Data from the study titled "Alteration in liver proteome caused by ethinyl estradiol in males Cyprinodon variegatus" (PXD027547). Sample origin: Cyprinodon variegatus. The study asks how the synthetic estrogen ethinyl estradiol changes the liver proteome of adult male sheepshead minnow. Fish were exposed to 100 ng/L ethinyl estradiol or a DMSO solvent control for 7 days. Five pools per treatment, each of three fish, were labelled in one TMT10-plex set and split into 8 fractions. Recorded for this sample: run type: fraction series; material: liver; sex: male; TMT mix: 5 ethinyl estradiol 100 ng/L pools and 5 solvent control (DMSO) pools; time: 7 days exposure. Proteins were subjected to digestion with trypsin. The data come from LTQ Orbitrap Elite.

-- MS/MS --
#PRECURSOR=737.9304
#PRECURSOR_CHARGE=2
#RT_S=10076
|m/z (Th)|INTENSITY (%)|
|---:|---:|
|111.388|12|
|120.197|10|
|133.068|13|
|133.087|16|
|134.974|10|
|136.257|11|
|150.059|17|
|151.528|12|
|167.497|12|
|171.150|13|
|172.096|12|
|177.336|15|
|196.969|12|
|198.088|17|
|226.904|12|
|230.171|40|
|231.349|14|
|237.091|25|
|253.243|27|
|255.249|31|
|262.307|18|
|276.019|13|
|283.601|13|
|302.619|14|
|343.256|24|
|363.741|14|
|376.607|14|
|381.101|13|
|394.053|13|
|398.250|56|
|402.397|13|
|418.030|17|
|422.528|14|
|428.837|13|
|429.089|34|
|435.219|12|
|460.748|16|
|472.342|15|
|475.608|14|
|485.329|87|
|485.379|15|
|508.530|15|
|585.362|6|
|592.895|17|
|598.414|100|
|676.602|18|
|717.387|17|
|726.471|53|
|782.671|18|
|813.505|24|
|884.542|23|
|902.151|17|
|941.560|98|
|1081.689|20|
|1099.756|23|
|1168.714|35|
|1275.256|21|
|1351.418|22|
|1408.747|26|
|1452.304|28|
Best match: [+229.1629]-IAALQSAGVVVSM 99%
Mods: a TMT 6/10/11-plex tag on the N-terminus
Elemental formula: C62[13C]4H116N15[15N]O19S
Theoretical neutral mass: 1473.8428 Da
Precursor error: +2.3 ppm
Explained intensity: 36%
Bonds covered: 9 of 12
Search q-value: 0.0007
Observed mass: 1473.846 Da
Peptide ends: one end was not made by the enzyme
Annotated peaks: y1 (150.059) | tag ion (230.171) | y2 (237.091) | b1 (343.256) | b3 (485.329) | b4 (598.414) | b5 (726.471) | b6 (813.505) | b7 (884.542) | b8 (941.560)